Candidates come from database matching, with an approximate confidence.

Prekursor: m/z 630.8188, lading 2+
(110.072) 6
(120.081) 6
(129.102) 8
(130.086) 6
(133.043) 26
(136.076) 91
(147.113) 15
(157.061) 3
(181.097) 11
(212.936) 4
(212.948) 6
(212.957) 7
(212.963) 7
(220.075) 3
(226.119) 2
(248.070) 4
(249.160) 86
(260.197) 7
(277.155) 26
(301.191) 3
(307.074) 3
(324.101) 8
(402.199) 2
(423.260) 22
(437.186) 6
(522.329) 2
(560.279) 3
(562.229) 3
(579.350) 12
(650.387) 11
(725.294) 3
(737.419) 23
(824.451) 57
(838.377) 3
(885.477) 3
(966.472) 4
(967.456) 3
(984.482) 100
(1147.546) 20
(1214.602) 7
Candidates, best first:
1. IYC[Carbamidomethyl]SSAGVYLK	high, 99%
Mods: carbamidomethylation on C3 | Theoretical neutral mass: 1259.6220 Da | Cleavages seen: 10 of 10 | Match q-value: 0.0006 | Observed mass: 1259.623 Da
Peaks accounted for: 129.102 y1-H2O, 130.086 y1-NH3, 133.043 Imm-C(cam), 136.076 Imm-Y, 147.113 y1, 220.075 int. C[Carbamidomethyl]S-CO, 248.070 int. C[Carbamidomethyl]S, 249.160 a2, 260.197 y2, 277.155 b2, 324.101 int. YC[Carbamidomethyl], 423.260 y3, 437.186 b3, 522.329 y4, 579.350 y5, 650.387 y6, 737.419 y7, 824.451 y8, 838.377 b8, 966.472 y9-H2O, 967.456 y9-NH3, 984.482 y9, 1147.546 y10

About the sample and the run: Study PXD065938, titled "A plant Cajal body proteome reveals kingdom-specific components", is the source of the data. Source species: Nicotiana benthamiana. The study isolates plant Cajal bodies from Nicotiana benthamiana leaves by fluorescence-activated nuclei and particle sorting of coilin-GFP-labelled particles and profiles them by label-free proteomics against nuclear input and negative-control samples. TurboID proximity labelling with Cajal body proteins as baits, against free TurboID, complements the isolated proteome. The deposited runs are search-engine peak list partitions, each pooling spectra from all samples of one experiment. The protein sample was treated with trypsin for digestion. Fragment peaks have been charge-reduced to 1+ wherever their charge could be determined.